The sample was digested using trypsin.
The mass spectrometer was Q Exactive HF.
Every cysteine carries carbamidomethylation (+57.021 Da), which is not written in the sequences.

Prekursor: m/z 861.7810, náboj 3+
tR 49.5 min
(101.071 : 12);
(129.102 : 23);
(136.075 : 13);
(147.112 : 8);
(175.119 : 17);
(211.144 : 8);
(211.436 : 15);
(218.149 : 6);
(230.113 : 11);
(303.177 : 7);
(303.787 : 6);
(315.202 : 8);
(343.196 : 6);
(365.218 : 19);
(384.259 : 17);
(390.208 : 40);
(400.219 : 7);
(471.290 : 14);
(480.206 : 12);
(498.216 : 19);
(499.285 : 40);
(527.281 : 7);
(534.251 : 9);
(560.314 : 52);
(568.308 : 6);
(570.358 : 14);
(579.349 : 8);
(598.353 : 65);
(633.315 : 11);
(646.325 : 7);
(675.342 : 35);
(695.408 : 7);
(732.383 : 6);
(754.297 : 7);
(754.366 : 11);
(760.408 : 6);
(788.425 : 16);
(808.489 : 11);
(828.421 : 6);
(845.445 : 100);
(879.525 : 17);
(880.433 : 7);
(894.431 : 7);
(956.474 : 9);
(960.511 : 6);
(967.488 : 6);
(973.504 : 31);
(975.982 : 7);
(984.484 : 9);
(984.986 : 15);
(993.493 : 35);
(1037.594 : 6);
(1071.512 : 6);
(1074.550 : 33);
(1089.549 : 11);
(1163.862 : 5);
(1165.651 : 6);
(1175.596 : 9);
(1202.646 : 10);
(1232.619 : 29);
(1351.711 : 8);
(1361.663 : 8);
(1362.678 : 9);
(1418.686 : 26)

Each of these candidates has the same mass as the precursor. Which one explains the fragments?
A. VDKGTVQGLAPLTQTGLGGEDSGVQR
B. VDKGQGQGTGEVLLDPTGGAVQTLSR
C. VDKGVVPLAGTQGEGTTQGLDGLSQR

C

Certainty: 0.99
Fragment annotation: 101.071 -> immonium Q, 175.119 -> y1, 211.144 -> PL internal, 230.113 -> TQ internal, 303.177 -> y2, 315.202 -> a3, 343.196 -> b3, 384.259 -> KGVV internal, 390.208 -> y3, 400.219 -> b4, 471.290 -> a5, 499.285 -> b5, 560.314 -> y5, 568.308 -> PLAGTQ internal, 570.358 -> a6, 598.353 -> b6, 675.342 -> y6, 695.408 -> b7, 788.425 -> y7, 808.489 -> b8, 828.421 -> y8-17, 845.445 -> y8, 879.525 -> b9, 956.474 -> y9-17, 973.504 -> y9, 984.484 -> y20-18^2, 984.986 -> y20-17^2, 993.493 -> y20^2, 1037.594 -> b11, 1074.550 -> y10, 1165.651 -> b12, 1175.596 -> y11, 1232.619 -> y12, 1351.711 -> b14, 1361.663 -> y13, 1362.678 -> y13 M+1, 1418.686 -> y14